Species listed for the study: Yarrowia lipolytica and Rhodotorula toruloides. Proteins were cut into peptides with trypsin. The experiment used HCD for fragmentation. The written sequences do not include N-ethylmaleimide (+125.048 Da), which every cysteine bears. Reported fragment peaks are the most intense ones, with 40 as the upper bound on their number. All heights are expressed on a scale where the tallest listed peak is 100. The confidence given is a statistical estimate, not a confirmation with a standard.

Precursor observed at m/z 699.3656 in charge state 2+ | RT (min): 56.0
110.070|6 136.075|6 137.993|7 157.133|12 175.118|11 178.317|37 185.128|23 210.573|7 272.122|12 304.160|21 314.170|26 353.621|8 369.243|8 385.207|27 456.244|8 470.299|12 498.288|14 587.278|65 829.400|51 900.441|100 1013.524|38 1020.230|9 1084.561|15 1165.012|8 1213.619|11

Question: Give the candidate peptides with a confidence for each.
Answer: LAEALAELPADER
Posterior probability: 0.99
Alternatives: none

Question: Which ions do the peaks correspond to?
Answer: y1 175.118 | y2 304.160 | y5 587.278 | y7 829.400 | y8 900.441 | y9 1013.524 | y10 1084.561 | b2 185.128 | b3 314.170 | b4 385.207 | b5 498.288 | a2 157.133 | a5 470.299 | internal AEA 272.122

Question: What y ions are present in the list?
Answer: y1, y2, y5, y7, y8, y9 and y10.

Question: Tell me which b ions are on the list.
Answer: b2, b3, b4 and b5.